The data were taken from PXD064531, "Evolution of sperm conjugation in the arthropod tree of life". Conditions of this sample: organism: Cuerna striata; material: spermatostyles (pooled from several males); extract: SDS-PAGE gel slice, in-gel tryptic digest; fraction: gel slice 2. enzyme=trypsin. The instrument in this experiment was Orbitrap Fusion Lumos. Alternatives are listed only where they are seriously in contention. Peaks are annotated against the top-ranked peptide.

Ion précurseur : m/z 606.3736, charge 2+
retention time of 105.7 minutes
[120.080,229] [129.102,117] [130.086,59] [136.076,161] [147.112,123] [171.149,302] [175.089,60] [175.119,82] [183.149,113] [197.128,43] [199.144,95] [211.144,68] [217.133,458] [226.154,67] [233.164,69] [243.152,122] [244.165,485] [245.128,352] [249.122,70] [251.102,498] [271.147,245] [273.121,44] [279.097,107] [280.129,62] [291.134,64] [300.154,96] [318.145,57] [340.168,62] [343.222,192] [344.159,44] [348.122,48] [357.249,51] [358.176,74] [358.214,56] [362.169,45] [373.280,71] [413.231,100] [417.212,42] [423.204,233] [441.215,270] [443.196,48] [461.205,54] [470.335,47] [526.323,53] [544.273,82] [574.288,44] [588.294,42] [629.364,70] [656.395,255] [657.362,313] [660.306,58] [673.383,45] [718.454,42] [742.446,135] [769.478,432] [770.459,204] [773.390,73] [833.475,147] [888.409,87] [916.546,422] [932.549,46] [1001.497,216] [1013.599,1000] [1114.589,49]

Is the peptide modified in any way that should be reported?
No, there is none to report.

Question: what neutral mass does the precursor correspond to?
Take the m/z, subtract 1.00728, multiply what remains by 2, and you get 1210.733 Da.

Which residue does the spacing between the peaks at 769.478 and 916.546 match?
The difference is 147.068, which corresponds to phenylalanine (F), residue mass 147.068.

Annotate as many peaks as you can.
120.08: immonium F | 129.10: y1-H2O | 130.09: y1-NH3 | 147.11: y1 | 171.15: a2 | 199.14: b2 | 226.15: y2-H2O | 244.17: y2 | 300.15: internal-LGE | 357.25: y3 | 358.21: internal-PFL | 470.34: y4 | 544.27: internal-PFLGE | 656.40: y6 | 657.36: internal-PFLGEL | 769.48: y7 | 916.55: y8 | 1013.60: y9

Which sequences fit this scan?
VVPFLGELLPK [secure]

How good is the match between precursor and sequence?
Error in ppm: +0.1 (calculated m/z 606.3735).